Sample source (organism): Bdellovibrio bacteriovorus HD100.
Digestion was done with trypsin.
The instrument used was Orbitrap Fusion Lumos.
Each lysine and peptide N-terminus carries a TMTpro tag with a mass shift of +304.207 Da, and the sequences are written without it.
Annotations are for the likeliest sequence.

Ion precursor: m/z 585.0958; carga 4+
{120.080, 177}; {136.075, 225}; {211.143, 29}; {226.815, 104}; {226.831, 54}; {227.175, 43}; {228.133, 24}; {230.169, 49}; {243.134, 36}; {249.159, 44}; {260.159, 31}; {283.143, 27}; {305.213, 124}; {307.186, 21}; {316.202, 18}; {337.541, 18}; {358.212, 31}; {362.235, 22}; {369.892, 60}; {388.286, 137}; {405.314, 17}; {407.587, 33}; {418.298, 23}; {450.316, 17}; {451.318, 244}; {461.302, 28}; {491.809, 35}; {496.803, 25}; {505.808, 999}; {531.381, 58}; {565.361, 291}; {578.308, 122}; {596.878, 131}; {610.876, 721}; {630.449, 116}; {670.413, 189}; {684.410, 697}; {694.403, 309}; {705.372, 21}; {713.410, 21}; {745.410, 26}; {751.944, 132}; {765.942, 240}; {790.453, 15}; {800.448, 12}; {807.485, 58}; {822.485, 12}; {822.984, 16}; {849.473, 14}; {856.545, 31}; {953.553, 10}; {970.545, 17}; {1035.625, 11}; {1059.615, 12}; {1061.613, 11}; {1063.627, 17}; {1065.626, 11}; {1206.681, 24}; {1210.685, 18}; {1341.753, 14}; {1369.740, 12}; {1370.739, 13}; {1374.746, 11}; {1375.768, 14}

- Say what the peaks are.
  y1 (451.32), y2 (565.36), y3 (694.40), y4 (807.49), y5 (970.55), b1 (362.24), b3 (578.31), b4++ (505.81), b6++ (610.88), b7++ (684.41), b8++ (765.94), b9++ (822.49), y4-NH3 (790.45), b4-H2O++ (496.80), internal PL (211.14), internal IE (243.13), internal PLF (358.21), imm(F) (120.08), imm(Y) (136.08), tag ion (305.21), b9++ iso1 (822.98)

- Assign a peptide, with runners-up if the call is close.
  {"GTDKPLFYIENK": "very strong, 99%"}

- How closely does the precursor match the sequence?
  Computed m/z 585.0963, giving -0.9 ppm error.

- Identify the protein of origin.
  Putative N-acetylglucosaminyltransferase (Bd1672, Q6MMG0), residues 40 to 51.

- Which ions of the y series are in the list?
  y1, y2, y3, y4 and y5.

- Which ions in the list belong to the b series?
  b1, b3, b4, b6, b7, b8 and b9.